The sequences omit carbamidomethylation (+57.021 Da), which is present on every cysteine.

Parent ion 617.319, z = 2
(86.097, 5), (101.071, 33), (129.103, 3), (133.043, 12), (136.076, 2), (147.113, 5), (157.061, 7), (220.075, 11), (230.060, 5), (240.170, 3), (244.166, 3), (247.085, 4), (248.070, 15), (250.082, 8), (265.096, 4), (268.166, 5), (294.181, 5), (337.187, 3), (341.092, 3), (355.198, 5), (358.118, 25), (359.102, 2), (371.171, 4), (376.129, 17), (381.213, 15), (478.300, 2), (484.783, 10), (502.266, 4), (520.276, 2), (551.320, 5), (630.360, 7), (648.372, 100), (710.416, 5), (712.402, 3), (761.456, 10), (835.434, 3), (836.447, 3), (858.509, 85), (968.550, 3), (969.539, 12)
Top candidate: CSQPLPGISFK (0.99)
Elemental formula: C55H88N14O16S; Intensity explained: 88%; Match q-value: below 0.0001; Protein match: Myotubularin phosphatase domain-containing protein (SMACR_01920, A0A8S8ZGL7); Residues: 222-232; Neutral mass: 1232.623 Da; Order not fixed by the main ion series: C1-S2, G7-I8
Fragment ions:
- y6, 648.372
- y8, 858.509
- immonium Q, 101.071
- b3-H2O, 358.118
- b3, 376.129
- y3, 381.213
- b2, 248.070
- a1, 133.043
- y9-NH3, 969.539
- a2, 220.075
- y9-H2O^2, 484.783
- y7, 761.456
- y6-H2O, 630.360
- immonium L/I, 86.097
- y5, 551.320
- y1, 147.113
- y2, 294.181
- internal LPG, 268.166
- internal PGIS, 355.198
- b2-H2O, 230.060
- internal PGISF, 502.266
- y1-H2O, 129.103
- y9-H2O, 968.550
- internal PLPGI, 478.300
- b3-NH3, 359.102

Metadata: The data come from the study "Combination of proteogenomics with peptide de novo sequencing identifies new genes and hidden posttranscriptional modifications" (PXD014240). Sample origin: Sordaria macrospora. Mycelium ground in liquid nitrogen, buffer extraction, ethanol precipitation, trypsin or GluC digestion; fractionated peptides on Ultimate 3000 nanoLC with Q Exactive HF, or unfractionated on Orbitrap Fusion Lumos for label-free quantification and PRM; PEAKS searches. Conditions of this sample: strain: R19027 (wild type); genotype: wild type; genome: PRJNA391581; material: mycelium; time: 7 days; medium: BMM liquid medium; method: trypsin digestion, pH 8. Cleavage enzyme: trypsin.